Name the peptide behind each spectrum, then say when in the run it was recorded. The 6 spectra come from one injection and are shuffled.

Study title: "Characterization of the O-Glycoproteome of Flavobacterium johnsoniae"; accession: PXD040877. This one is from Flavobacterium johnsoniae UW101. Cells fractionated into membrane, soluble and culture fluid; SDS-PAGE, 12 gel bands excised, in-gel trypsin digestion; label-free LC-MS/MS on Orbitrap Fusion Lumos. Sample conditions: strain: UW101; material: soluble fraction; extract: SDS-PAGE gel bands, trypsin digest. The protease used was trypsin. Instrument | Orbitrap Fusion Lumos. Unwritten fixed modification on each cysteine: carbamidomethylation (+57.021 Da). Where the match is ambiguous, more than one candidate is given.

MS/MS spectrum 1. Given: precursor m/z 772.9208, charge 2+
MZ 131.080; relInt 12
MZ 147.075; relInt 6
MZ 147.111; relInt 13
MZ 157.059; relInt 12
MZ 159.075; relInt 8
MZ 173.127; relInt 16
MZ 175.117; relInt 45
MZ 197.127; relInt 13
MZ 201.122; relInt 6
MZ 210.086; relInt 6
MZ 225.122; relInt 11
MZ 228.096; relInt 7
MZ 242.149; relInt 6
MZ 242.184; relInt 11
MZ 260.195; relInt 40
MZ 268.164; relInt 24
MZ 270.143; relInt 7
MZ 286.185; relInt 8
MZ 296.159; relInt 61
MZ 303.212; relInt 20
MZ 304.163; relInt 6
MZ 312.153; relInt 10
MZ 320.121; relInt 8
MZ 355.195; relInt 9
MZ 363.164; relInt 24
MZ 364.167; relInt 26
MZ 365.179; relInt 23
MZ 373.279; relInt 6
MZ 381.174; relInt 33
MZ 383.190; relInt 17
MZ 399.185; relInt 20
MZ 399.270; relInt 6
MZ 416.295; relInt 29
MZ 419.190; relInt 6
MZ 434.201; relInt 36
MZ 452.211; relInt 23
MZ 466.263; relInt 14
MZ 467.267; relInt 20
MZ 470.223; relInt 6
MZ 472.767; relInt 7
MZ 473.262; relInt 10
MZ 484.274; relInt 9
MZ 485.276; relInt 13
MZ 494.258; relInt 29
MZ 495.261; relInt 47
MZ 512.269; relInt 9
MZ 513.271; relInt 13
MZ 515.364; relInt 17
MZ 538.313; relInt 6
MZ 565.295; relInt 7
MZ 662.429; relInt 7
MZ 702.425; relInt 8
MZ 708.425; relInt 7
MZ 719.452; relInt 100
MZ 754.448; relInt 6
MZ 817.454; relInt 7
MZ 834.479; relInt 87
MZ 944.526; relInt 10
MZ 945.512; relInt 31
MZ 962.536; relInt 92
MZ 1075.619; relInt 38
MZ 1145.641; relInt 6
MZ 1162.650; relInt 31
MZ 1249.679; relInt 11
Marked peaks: 719.45 (y6+); 962.54 (y8+); 834.48 (y7+); 296.16 (b3+); 175.12 (y1+); 1075.62 (y9+); 945.51 (y8-NH3+); 1162.65 (y10+); 416.30 (y3+); 268.16 (a3+); 452.21 (b5-H2O+); 365.18 (b4-H2O+); 303.21 (y2+); 383.19 (b4+); 515.36 (y4+); 173.13 (SL-CO internal); 197.13 (a2+); 131.08 (AS-CO internal); 225.12 (b2+); 1249.68 (y11+); 242.18 (LK internal); 944.53 (y8-H2O+); 473.26 (y8-NH3++); 355.20 (a4+); 286.19 (y2-NH3+); 320.12 (DGF internal); 159.08 (AS internal); 702.43 (y6-NH3+); 565.30 (b6-H2O+); 472.77 (y8-H2O++); 817.45 (y7-NH3+); 662.43 (y5+); 304.16 (GFV internal); 242.15 (LQ internal); 538.31 (y9++); 201.12 (SL internal); 399.27 (y3-NH3+); 470.22 (b5+); 419.19 (DGFV internal)
Ranking:
#1 (pyro)-QLASSLQDGFVLKR, confident
tR = 38.6 min

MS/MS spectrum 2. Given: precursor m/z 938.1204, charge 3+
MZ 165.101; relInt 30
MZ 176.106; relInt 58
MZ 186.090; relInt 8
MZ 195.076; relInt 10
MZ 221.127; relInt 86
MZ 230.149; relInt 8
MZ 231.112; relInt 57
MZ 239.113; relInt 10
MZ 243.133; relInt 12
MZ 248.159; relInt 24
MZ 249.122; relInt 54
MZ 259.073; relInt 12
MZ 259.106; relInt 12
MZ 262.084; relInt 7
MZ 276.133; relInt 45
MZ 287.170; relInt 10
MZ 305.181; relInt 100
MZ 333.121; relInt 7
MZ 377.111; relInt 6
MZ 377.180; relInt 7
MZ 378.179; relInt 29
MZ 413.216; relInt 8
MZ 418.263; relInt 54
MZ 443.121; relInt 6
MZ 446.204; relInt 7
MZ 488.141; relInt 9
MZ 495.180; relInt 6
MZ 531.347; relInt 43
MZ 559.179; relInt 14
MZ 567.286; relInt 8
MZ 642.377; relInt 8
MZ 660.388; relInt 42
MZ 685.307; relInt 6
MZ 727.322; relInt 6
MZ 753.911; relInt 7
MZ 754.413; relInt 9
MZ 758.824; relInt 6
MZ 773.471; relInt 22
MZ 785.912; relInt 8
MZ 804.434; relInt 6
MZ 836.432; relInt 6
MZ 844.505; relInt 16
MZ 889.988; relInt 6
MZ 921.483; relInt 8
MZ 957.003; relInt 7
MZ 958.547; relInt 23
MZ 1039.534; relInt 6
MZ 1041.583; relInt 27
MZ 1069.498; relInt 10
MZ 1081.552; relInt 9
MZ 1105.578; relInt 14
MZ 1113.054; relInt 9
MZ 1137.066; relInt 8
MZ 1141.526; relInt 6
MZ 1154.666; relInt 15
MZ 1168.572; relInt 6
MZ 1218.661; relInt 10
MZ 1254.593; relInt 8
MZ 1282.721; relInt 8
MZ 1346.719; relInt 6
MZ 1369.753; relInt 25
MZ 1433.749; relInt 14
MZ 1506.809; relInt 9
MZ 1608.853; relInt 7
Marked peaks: 305.18 (y3+); 221.13 (a2+); 231.11 (b2-H2O+); 249.12 (b2+); 418.26 (y4+); 276.13 (FQ internal); 531.35 (y5+); 660.39 (y6+); 378.18 (b3-H2O+); 1041.58 (y10-CH4SO+); 1369.75 (y13-CH4SO+); 248.16 (y2+); 958.55 (y9+); 773.47 (y7+); 844.51 (y8+); 1154.67 (y11-CH4SO+); 1105.58 (y10+); 1433.75 (y13+); 243.13 (IE internal); 287.17 (y3-H2O+); 239.11 (TH internal); 1218.66 (y11+); 1506.81 (y14-CH4SO+); 754.41 (y14-CH4SO++ isotope); 921.48 (y17++); 1254.59 (b22++); 1282.72 (y12-CH4SO+); 785.91 (y14++); 230.15 (y2-H2O+); 642.38 (y6-H2O+); 377.18 (TFQ internal); 753.91 (y14-CH4SO++); 262.08 (M(ox)N internal); 446.20 (LM(ox)NA internal); 957.00 (y18++); 333.12 (M(ox)NA internal); 836.43 (y15++); 1346.72 (y12+); 804.43 (y15-CH4SO++); 377.11 (M(ox)DN internal)
Ranking:
#1 FTFQM(ox)DNAGLTHSQLM(ox)NAIELIGTK, confident
tR = 39.6 min

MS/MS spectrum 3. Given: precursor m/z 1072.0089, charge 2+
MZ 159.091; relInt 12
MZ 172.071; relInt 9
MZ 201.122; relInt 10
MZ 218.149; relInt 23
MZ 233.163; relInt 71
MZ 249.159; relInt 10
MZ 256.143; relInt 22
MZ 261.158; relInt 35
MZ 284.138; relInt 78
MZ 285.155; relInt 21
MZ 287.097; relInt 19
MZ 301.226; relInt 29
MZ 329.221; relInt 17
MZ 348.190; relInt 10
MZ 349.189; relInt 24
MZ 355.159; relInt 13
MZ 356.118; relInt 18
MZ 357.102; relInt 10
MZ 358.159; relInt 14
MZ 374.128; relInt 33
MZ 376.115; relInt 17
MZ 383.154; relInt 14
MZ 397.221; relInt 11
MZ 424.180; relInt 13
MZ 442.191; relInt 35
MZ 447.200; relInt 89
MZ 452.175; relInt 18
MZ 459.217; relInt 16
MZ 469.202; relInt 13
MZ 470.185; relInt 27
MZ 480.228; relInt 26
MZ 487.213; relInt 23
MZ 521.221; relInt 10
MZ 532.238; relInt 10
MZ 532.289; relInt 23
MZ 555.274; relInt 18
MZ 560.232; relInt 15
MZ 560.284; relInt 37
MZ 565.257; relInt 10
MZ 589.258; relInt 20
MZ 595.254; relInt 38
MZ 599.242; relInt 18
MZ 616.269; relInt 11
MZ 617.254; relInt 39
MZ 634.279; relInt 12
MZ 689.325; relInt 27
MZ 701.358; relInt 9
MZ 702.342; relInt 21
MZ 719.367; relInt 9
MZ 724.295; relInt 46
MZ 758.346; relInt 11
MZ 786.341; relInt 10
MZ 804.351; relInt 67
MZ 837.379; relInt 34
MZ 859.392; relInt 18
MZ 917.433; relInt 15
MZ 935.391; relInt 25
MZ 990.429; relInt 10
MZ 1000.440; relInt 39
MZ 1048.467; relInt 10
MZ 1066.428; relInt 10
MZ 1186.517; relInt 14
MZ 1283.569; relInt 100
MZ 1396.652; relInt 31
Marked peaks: 1283.57 (y10+); 447.20 (PWY internal); 233.16 (a2+); 804.35 (PWYIED internal); 724.30 (y6+); 617.25 (b6-NH3+); 1000.44 (y8+); 595.25 (y5+); 560.28 (LPWY internal); 261.16 (b2+); 837.38 (y7+); 374.13 (SDNG internal); 1396.65 (y11+); 689.33 (PWYIE internal); 480.23 (y4+); 349.19 (y3+); 218.15 (y2+); 285.16 (NGI internal); 287.10 (DNG internal); 376.12 (EDM internal); 560.23 (b5-NH3+); 1186.52 (y9+); 358.16 (IED internal); 634.28 (b6+); 159.09 (imm(W)); 616.27 (b6-H2O+); 397.22 (LPW internal); 521.22 (YIED internal); 348.19 (b3+); 201.12 (y2-NH3+)
Ranking:
#1 FLSDNGILPWYIEDMMAK, confident
tR = 50.0 min

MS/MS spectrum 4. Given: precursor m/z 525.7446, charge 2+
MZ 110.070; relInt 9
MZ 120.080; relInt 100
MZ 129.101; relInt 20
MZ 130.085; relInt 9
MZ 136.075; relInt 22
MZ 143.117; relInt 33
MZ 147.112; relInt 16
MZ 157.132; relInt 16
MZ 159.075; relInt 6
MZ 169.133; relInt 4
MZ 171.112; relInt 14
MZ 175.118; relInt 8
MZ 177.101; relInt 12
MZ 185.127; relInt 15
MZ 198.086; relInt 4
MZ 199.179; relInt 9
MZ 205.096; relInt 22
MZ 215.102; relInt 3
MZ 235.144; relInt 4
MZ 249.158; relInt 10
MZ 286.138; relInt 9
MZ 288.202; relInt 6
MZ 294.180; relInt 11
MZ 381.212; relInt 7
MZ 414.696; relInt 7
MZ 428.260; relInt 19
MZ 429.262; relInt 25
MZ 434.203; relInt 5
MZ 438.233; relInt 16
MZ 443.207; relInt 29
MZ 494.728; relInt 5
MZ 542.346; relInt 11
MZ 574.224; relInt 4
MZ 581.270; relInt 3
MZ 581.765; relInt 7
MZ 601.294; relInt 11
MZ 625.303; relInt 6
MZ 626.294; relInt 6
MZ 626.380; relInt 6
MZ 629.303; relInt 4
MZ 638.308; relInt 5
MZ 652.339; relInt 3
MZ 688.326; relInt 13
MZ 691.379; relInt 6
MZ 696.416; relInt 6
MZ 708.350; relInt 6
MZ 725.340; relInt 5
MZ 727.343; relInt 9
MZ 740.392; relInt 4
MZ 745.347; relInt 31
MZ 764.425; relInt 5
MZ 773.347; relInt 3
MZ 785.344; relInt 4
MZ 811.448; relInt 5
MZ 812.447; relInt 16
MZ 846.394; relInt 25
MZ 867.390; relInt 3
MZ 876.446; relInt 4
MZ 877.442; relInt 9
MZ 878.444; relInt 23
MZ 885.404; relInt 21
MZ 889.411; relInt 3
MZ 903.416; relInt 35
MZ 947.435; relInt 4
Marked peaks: 120.08 (imm(F)); 903.42 (y9+); 745.35 (y7+); 443.21 (y9-H2O++); 846.39 (y8+); 136.08 (imm(Y)); 205.10 (b2+); 885.40 (y9-H2O+); 129.10 (y1-H2O+); 147.11 (y1+); 438.23 (y4+); 688.33 (y6+); 177.10 (a2+); 294.18 (y2+); 601.29 (y5+); 130.09 (y1-NH3+); 727.34 (y7-H2O+); 381.21 (y3+); 414.70 (y8-H2O++); 159.08 (GT internal)
Ranking:
#1 FGTGSYGSFK, confident
tR = 27.3 min

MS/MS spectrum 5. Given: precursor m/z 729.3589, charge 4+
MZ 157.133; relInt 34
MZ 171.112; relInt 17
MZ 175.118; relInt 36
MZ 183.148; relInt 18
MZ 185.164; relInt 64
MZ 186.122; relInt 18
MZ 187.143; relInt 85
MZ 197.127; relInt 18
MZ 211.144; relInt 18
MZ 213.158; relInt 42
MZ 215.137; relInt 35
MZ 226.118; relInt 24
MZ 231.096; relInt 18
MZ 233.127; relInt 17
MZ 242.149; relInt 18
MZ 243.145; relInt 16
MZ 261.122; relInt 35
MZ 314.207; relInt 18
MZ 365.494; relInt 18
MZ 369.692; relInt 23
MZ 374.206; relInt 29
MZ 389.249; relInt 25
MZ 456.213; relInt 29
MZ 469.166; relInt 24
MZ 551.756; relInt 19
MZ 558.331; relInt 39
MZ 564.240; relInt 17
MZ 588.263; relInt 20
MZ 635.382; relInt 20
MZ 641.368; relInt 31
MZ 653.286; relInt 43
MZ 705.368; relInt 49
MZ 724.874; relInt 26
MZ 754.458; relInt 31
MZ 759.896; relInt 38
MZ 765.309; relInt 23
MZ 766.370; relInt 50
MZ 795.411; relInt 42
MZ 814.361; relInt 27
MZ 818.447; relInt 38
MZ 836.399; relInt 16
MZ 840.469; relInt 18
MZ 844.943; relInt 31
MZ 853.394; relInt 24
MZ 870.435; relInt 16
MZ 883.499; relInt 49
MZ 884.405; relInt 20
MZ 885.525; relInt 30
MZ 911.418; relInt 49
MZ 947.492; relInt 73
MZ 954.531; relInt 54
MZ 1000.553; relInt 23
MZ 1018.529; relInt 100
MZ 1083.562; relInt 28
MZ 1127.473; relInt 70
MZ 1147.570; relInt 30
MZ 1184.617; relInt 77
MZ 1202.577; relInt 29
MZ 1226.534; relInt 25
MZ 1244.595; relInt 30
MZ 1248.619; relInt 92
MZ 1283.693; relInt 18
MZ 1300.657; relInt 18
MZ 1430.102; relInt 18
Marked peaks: 1127.47 (b10+); 766.37 (b7+); 653.29 (b6+); 795.41 (y13++); 759.90 (y12++); 157.13 (a2+); 844.94 (y14++); 885.53 (y7+); 389.25 (y3+); 1226.53 (b11+); 853.39 (b8+); 469.17 (SDHE internal); 1000.55 (y8+); 635.38 (y5+); 242.15 (VAA internal); 564.24 (b10++)
Ranking:
#1 ALSDHEISCNVVAAFYHDHIFVNKK, confident
tR = 33.5 min

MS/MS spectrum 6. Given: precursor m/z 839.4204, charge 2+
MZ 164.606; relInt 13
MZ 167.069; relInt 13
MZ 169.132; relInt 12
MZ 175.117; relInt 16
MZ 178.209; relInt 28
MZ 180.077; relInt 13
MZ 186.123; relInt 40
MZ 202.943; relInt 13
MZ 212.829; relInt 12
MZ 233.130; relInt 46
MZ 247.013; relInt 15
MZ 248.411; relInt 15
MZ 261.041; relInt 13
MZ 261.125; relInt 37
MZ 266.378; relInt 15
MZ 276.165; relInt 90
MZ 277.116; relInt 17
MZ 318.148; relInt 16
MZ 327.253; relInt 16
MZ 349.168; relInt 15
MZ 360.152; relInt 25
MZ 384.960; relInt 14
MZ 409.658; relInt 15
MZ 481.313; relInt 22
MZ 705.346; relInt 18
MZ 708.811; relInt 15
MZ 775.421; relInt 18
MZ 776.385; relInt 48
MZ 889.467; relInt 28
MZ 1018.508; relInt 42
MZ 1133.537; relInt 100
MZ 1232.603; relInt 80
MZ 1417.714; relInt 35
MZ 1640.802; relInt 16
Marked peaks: 1133.54 (y10+); 276.17 (y2+); 1232.60 (y11+); 776.39 (y7+); 233.13 (a2+); 1018.51 (y9+); 186.12 (GK internal); 261.13 (b2+); 1417.71 (y13+); 889.47 (y8+); 481.31 (b5-CH4SO+); 705.35 (y6+); 175.12 (y1+); 318.15 (b3+)
Ranking:
#1 M(ox)LGKVDELAVNTDTR, confident
tR = 27.5 min